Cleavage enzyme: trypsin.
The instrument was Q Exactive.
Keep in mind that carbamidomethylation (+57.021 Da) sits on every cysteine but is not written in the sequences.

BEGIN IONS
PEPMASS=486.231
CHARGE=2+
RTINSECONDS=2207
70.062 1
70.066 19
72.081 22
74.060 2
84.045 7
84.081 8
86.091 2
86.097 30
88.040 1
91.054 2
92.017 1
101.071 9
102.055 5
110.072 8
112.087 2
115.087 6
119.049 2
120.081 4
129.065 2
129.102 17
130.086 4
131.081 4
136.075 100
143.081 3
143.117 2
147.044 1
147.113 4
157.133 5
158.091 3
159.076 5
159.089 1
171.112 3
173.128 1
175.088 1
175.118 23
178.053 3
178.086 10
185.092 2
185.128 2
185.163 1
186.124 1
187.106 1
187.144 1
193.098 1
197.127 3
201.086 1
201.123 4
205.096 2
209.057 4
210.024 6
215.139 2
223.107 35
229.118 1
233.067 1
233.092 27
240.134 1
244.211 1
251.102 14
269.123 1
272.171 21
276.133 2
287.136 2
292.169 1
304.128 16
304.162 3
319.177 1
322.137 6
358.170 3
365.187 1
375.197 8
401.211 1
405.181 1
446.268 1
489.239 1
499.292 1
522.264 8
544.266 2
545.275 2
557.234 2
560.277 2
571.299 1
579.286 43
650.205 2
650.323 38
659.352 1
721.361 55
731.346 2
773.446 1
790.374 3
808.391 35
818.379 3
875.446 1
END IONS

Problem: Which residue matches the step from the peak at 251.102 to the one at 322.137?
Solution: Observed 71.035, residue mass 71.037, matched to alanine (A).

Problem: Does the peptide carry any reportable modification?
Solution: No.

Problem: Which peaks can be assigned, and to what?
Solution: Imm-E-H2O at 84.045, int(AG-CO) at 101.071, Imm-E at 102.055, Imm-R-NH3 at 112.087, int(AA-CO) at 115.087, Imm-F at 120.081, int(AG) at 129.065, int(SA-CO) at 131.081, Imm-Y at 136.075, int(AA) at 143.081, y1-NH3 at 158.091, int(SA) at 159.076, y1 at 175.118, int(AE) at 201.086, int(GF) at 205.096, a2 at 223.107, b2-H2O at 233.092, b2 at 251.102, int(AGF) at 276.133, y2-NH3 at 287.136, b3-H2O at 304.128, y2 at 304.162, b3 at 322.137, y3-NH3 at 358.170, y3 at 375.197, y4 at 522.264, y5 at 579.286, y6 at 650.323, y7 at 721.361, y8-H2O at 790.374, y8 at 808.391

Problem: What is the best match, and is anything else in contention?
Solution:
#1 YSAAGFAER: high

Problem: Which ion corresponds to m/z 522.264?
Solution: The peak at m/z 522.264 is the ion y4, which here means the last 4 residues (FAER), charge 1+.

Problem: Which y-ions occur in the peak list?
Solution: y1, y2, y3, y4, y5, y6, y7 and y8.